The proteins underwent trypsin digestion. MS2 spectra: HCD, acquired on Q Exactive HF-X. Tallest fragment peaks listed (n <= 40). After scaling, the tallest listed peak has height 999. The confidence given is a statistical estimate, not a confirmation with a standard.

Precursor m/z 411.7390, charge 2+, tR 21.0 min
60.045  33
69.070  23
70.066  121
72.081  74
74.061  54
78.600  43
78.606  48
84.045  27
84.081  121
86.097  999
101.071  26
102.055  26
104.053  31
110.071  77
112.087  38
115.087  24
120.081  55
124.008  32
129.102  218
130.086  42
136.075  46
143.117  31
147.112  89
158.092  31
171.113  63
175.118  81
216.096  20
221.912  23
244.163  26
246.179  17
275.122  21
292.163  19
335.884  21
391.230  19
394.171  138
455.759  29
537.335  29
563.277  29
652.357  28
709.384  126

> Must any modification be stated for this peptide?
No, there is none to report.

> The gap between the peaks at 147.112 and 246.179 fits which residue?
Delta = 99.067; match: valine (V) (residue mass 99.068).

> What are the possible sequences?
IGDYKVK
Match probability: 99%

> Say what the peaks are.
y1 (147.112) | y2 (246.179) | y4 (537.335) | y5 (652.357) | y6 (709.384) | b2 (171.113) | y1-18 (129.102) | y1-17 (130.086) | a2 (143.117) | YK internal (292.163) | YKV internal (391.230) | imm. V (72.081) | imm. K-17 (84.081) | imm. L/I (86.097) | imm. Y (136.075)

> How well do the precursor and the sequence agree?
We calculate m/z 411.7396, so the error is -1.5 ppm.

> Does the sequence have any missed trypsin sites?
Yes, 1: after K5.